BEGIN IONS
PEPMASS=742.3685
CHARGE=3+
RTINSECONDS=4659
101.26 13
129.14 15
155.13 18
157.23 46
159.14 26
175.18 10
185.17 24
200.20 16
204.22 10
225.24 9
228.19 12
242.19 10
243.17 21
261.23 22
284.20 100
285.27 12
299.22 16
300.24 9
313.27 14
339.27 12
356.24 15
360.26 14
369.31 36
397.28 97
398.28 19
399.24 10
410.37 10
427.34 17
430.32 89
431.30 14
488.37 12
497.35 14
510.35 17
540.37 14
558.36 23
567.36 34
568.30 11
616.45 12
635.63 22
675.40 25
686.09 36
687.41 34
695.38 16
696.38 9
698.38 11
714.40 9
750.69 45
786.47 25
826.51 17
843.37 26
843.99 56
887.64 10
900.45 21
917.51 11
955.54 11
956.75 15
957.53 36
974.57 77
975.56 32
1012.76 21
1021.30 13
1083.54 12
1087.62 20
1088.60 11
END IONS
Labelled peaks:
175.18  y_1
430.32  y_4
558.36  y_5
695.38  y_6
826.51  y_7
955.54  y_8
1083.54  y_9
635.63  y_10²⁺
686.09  y_11²⁺
750.69  y_12²⁺
843.37  y_13²⁺
1021.30  y_16²⁺
185.17  b_2
313.27  b_3
427.34  b_4
540.37  b_5
157.23  a_2 or y_1-H2O
159.14  Imm-W
431.30  y_4+i
696.38  y_6+i
Interpretation: ALQNLWETWQEMHKPGTR (0.99)
Calculated mass: 2224.0848 Da | Precursor mass error: -0.5 ppm | Backbone bonds with an ion: 14 of 17 | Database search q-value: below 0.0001 | Precursor neutral mass: 2224.084 Da | Stretches of unproven order: A1-L2, P15-T17

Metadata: Sample origin: Salmonella phage SPN3US. The sample: material: cells; medium: M9CA medium with glucose. Proteins were proteolysed with trypsin. Analysis was carried out on Orbitrap Fusion Lumos. The fragment scans are low resolution (about ±0.5 m/z).